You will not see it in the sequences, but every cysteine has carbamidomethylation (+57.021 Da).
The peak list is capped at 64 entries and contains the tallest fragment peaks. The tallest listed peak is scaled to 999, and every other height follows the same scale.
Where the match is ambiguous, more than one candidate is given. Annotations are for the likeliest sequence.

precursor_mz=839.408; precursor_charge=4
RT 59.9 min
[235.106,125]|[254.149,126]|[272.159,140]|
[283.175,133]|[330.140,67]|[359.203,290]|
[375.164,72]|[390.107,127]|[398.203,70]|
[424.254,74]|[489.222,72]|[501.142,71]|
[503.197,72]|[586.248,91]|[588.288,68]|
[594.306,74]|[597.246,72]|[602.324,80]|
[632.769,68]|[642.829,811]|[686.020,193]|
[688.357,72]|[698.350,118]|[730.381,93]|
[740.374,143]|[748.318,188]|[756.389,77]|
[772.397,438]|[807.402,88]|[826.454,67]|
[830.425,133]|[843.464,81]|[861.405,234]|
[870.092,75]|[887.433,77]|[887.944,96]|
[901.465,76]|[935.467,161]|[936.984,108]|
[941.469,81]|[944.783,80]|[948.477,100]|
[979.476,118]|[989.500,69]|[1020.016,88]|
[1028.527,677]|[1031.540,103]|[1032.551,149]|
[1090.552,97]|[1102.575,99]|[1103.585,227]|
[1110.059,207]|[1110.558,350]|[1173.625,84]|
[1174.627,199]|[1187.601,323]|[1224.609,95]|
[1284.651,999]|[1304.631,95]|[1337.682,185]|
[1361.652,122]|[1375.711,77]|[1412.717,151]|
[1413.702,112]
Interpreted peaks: y4 489.22, y5 +V 588.29, y6 +C 748.32, y7 +I 861.41, y8 +K 989.50, y9 +T 1090.55, y10 +P 1187.60, y10²⁺ 594.31, y11 +P 1284.65, y11²⁺ 642.83, y12 +Q 1412.72, y13²⁺ +V 756.39, y15²⁺ +DF 887.43, y18²⁺ +PGK 1028.53, y18³⁺ 686.02, y19²⁺ +Y 1110.06, y19³⁺ 740.37, y25³⁺ 979.48, b3 +IAS 272.16, y12-NH3²⁺ 698.35, y18-NH3²⁺ 1020.02, b3-H2O 254.15, int. SF 235.11, int. PGK 283.18, int. SQN 330.14, int. NCD 390.11, int. PGKD 398.20, int. PPTK 424.25, y19²⁺+i 1110.56
Suggested sequence: IASFSQNCDIYPGKDFVQPPTKICVGCPR
Reliability: almost certain
Calculated mass: 3353.5995 Da | Matched intensity: 59% | Bonds covered: 15 of 28 | Protein match: Kininogen-1 (KNG1, P01042) | Protein positions: 241-269 | Protein's organism: Homo sapiens | Order taken from the database: I1-S3, S5-I10, P12-K14, D15-F16, G26-R29

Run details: Species of origin: Homo sapiens. Sample details: material: urine; method: MStern blot, Q Exactive, 75 min gradient, DDA. The proteins underwent trypsin digestion. Fragmentation by HCD.